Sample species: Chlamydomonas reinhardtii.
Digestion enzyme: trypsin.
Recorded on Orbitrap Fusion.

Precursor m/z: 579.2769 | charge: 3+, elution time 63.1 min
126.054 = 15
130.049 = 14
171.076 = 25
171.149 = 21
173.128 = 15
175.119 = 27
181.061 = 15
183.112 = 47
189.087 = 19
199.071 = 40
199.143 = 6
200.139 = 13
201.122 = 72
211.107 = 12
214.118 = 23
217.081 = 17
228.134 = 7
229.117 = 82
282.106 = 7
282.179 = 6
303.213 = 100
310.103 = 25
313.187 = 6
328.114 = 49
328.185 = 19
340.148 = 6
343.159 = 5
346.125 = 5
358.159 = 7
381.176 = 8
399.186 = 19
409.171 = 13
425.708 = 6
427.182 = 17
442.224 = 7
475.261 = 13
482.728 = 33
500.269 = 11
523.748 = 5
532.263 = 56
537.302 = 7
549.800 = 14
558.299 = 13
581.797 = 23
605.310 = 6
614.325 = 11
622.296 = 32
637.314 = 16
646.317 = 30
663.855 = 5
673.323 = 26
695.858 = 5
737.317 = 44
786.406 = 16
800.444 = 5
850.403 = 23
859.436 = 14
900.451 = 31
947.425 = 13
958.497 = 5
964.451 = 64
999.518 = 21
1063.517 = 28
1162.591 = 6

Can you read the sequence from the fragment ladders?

The 3+ precursor ion, m/z 579.2769, has neutral mass 1734.809 Da.

y series from the C-terminal end, starting value H2O + H+ (19.018):
y1 175.119: +156.101 = R
y2 303.213: +128.094 = K
y4 475.261: +172.048 = perhaps D + G (order unknown)
y5 622.296: +147.035 = M(+15.99)
y6 737.317: +115.021 = D
y7 850.403: +113.086 = L/I
y8 964.451: +114.048 = N
y9 1063.517: +99.066 = V
y10 1162.591: +99.074 = V
MH+ minus the last y ion: 573.23 = an open gap

b-ion ladder, read starting at the N-terminus, from a single proton (1.007):
b2 217.081: +216.074 = perhaps D + T, or E + S (order unknown)
b3 346.125: +129.044 = E

The complement of y 1162.591 lies 228.11 from b 346.125: perhaps D + L/I, or E + V, or M + P (order unknown)

These singly charged ions give only part of the sequence: [216.074 Da]E[228.11 Da]VVNLDM[Oxidation][172.048 Da]KR. L is written for L/I.

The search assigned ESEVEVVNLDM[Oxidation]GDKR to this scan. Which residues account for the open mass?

216.074: ES, 216.075 by calculation
228.11: VE, 228.111 by calculation
172.048: GD, 172.048 by calculation
The peptide's calculated mass is 1734.809 Da.

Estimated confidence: 99%
Identified fragments: 175.119 (y1), 303.213 (y2), 475.261 (y4), 622.296 (y5), 737.317 (y6), 850.403 (y7), 425.708 (y7++), 964.451 (y8), 482.728 (y8++), 1063.517 (y9), 532.263 (y9++), 1162.591 (y10), 581.797 (y10++), 646.317 (y11++), 695.858 (y12++), 217.081 (b2), 346.125 (b3), 558.299 (y5-CH4SO), 673.323 (y6-CH4SO), 786.406 (y7-CH4SO), 900.451 (y8-CH4SO), 947.425 (y8-NH3), 999.518 (y9-CH4SO), 523.748 (y9-NH3++), 549.800 (y10-CH4SO++), 637.314 (y11-H2O++), 663.855 (y12-CH4SO++), 199.071 (b2-H2O), 328.114 (b3-H2O), 427.182 (b4-H2O), 189.087 (a2), 171.149 (internal VV-CO), 199.143 (internal VV), 200.139 (internal NL-CO), 201.122 (internal EV-CO), 211.107 (internal EV-H2O), 214.118 (internal VN), 228.134 (internal NL), 229.117 (internal EV), 313.187 (internal VVN), 328.185 (internal VEV), 340.148 (internal EVE-H2O), 343.159 (internal NLD), 358.159 (internal EVE)